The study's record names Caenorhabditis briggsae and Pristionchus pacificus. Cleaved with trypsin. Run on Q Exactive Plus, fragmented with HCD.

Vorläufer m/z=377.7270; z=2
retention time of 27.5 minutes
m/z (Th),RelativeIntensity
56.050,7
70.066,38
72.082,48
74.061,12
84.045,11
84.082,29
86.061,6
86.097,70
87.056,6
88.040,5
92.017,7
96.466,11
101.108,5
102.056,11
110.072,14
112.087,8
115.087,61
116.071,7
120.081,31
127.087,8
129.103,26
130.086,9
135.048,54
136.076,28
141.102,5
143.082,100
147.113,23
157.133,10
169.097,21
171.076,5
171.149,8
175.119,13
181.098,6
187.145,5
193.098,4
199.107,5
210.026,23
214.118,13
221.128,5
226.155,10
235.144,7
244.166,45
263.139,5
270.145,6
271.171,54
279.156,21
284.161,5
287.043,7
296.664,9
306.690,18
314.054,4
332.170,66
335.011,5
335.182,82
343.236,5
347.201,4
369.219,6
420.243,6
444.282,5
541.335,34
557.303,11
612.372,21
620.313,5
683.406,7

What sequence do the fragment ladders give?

The precursor's neutral mass is 753.439 Da, given m/z 377.7270 and charge 2+.

y series, C-terminal residue first, counted from water plus a proton (19.018):
y1 147.113: +128.095 = K
y2 244.166: +97.053 = P
y3 343.236: +99.070 = V
y4 444.282: +101.046 = T
y5 541.335: +97.053 = P
y6 612.372: +71.037 = A
y7 683.406: +71.034 = A
What is left from the last y ion to MH+: 71.04 = A

b series, reading in from the N-terminus, initial value a proton (1.007):
b2 143.082: +142.075 = a gap consistent with A + A
b3 214.118: +71.036 = A

The peptide matched here is AAAPTVPK; its mass is calculated as 753.438 Da.

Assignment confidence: 99%
Annotated peaks: 70.066 = imm P, 72.082 = imm V, 74.061 = imm T, 84.082 = imm K-NH3, 101.108 = imm K, 115.087 = a2, 129.103 = y1-H2O, 130.086 = y1-NH3, 141.102 = internal AP-CO, 143.082 = b2, 147.113 = y1, 169.097 = internal AP, 181.098 = internal PT-H2O, 199.107 = internal PT, 214.118 = b3, 226.155 = y2-H2O, 244.166 = y2, 270.145 = internal APT, 271.171 = y5^2, 306.690 = y6^2, 343.236 = y3, 444.282 = y4, 541.335 = y5, 612.372 = y6, 683.406 = y7